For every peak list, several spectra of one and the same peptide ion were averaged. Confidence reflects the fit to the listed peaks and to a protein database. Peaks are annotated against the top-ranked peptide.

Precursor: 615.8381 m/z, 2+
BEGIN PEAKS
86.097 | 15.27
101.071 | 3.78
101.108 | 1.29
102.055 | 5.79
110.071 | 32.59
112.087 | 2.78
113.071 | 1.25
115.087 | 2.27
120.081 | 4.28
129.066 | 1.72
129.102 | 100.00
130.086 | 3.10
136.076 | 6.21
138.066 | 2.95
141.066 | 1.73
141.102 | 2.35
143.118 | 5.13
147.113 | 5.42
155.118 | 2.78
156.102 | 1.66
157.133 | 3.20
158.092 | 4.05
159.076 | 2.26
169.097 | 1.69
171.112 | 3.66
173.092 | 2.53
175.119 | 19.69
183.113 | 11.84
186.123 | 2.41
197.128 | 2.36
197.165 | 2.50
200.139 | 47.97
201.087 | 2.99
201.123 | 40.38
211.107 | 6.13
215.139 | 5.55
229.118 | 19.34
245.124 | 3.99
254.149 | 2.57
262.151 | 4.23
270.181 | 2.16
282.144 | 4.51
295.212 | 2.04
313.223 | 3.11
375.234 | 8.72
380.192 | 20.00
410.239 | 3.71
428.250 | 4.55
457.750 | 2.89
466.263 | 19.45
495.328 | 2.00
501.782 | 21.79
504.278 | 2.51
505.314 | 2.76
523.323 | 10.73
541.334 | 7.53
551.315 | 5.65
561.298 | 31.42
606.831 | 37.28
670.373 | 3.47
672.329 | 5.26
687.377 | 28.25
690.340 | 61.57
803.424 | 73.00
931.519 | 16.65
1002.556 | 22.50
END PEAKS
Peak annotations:
y1 +R	175.12
y2 +S	262.15
y3 +I	375.23
y4 +E	504.28
y5 +G	561.30
y6 +E	690.34
y7 +I	803.42
y8 +K	931.52
y8^2	466.26
y9 +A	1002.56
y9^2	501.78
y10^2 +V	551.32
b2 +EV	229.12
b4 +AK	428.25
b5 +I	541.33
b6 +E	670.37
y1-NH3	158.09
y2-NH3	245.12
y6-H2O	672.33
y8-NH3^2	457.75
b2-H2O	211.11
b3-H2O	282.14
b4-H2O	410.24
b5-H2O	523.32
a1	102.06
a2	201.12
precursor-H2O^2	606.83
internal VA-CO	143.12
internal VA	171.11
internal AK	200.14
internal AKI	313.22
imm L/I	86.10
imm K	101.11
imm R-NH3	112.09
Likeliest peptide: EVAKIEGEISR
ID confidence: 0.99
PTMs: none | Calculated monoisotopic mass: 1229.6616 Da | Intensity explained: 66% | Bond coverage: 10 of 10 | Protein's organism: Escherichia coli | Residues whose order the peaks leave open: none

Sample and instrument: The origin of the sample is Escherichia coli. The experiment used HCD for fragmentation.